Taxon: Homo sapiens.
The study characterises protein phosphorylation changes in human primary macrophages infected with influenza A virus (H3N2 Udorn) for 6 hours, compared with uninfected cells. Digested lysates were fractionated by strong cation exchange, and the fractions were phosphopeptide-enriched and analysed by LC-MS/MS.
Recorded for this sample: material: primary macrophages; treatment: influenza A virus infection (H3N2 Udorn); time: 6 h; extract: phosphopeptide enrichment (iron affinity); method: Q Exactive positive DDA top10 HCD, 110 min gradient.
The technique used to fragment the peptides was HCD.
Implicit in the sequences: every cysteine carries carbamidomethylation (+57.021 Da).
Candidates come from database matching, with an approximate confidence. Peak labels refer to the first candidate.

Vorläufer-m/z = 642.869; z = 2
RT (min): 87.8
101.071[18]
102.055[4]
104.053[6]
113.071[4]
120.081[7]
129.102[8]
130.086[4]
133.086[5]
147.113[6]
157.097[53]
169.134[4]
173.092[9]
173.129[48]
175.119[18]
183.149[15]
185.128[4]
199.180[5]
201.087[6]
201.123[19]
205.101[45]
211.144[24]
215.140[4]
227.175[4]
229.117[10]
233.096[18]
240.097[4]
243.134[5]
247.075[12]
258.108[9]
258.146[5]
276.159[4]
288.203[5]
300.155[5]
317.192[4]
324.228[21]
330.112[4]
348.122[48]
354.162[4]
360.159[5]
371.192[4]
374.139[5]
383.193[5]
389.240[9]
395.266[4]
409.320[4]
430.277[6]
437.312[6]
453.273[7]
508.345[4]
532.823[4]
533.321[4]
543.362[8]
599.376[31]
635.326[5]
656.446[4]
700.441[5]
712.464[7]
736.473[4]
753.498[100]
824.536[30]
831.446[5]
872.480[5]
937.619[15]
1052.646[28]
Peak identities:
  175.119 y1 +R
  317.192 y3 +AA
  430.277 y4 +L
  543.362 y5 +L
  656.446 y6 +L
  753.498 y7 +P
  824.536 y8 +A
  937.619 y9 +L
  1052.646 y10 +D
  233.096 b2 +TM
  348.122 b3 +D
  736.473 y7-NH3
  330.112 b3-H2O
  205.101 a2
  183.149 int PL-CO
  185.128 int LA
  199.180 int LL-CO
  201.123 int DL-CO
  211.144 int PL
  227.175 int LL
  229.117 int DL
  247.075 int MD
  300.155 int DLA
  324.228 int PLL
  360.159 int MDL
  395.266 int LAPL
  437.312 int PLLL
  104.053 Imm-M
Likeliest peptide: TMDLAPLLLAAR 0.99
Modified residues: none; Theoretical neutral mass: 1283.7271 Da; Share of listed intensity explained: 60%; Protein: UPF0598 protein C8orf82 (C8orf82, Q6P1X6); Protein positions: 203-214; Protein's organism: Homo sapiens; Measured neutral mass: 1283.723 Da; Residues whose order the peaks leave open: T1-M2